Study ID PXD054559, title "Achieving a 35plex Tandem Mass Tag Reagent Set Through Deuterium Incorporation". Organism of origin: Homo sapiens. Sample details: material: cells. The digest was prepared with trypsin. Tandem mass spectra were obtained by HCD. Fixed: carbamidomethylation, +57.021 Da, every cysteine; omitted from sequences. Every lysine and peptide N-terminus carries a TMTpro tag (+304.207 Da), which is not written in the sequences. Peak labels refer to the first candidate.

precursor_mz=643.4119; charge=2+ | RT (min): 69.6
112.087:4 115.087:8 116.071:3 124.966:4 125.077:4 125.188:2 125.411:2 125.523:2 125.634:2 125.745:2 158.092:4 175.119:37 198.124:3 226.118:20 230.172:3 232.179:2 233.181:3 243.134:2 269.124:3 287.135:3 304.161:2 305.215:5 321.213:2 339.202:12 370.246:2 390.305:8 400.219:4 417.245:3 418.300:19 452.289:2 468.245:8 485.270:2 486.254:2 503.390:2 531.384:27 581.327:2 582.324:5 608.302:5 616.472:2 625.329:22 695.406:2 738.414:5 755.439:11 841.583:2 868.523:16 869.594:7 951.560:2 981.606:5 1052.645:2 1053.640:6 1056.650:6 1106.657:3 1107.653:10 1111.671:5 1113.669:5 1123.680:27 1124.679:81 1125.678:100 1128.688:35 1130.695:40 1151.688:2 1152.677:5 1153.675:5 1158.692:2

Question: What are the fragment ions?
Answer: 112.087 = R-NH3 immonium, 158.092 = y1-NH3+, 175.119 = y1+, 287.135 = y2-NH3+, 304.161 = y2+, 305.215 = intact tag, 339.202 = int LPQ, 390.305 = a1+, 400.219 = y3-NH3+, 417.245 = y3+, 418.300 = b1+, 452.289 = int ILPQ, 468.245 = int PQLE, 503.390 = a2+, 531.384 = b2+, 616.472 = a3+, 625.329 = y5-NH3+, 738.414 = y6-NH3+, 755.439 = y6+, 868.523 = y7+

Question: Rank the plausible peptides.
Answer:
1. LILPQLER (confidence 95%)

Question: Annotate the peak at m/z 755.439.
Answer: Peak at m/z 755.439, assigned y6+: the last 6 residues (LPQLER), charge 1+.

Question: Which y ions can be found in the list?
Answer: y1, y2, y3, y6 and y7.

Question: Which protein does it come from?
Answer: DNA ligase 4 (LIG4, P49917), residues 70 to 77.

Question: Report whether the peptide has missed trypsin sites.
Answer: No, none.